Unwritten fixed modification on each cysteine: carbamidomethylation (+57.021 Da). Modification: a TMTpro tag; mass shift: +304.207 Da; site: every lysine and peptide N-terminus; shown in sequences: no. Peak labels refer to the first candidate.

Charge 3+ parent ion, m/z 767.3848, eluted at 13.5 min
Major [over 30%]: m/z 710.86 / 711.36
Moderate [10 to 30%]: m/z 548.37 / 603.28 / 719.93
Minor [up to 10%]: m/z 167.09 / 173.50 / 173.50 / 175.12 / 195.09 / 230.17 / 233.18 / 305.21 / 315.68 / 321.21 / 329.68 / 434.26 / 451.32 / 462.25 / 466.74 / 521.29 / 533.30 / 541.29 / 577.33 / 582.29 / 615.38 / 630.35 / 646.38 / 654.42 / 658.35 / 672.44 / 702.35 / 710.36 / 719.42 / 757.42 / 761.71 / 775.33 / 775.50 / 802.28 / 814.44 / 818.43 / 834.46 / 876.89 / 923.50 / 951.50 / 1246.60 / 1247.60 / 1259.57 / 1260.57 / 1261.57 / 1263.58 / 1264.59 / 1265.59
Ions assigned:
intact tag 305.21
b3++ 329.68
b1 434.26
y1 451.32
b2 521.29
y2 548.37
b8++ 582.29
a3 630.35
b3 658.35
b4 757.42
parent-NH3+++ 761.71
b5 814.44
y5 834.46
b14++ 876.89
a6 923.50
b6 951.50
Proposed sequence: ESHVGHPDSSENGDPK (prob. 99%)
Modifications: only the fixed ones; Chemical formula: C84[13C]14H152N24[15N]4O35; Error: -0.0 ppm; Intensity explained: 16%; Bond coverage: 10 of 15; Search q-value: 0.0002; Protein: Ankyrin 3 (Ank3, A0ABK0M8U1); Location: 2831-2846; Organism: Rattus norvegicus; Order not shown by the fragments: P7-D8, S9-E11, N12-D14

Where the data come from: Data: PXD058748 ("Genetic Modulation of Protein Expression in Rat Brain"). Sampled organism(s): Rattus norvegicus. Recorded for this sample: material: whole brain. Digestion of the proteins employed trypsin. Tandem mass spectra were obtained on Orbitrap Fusion by means of HCD fragmentation.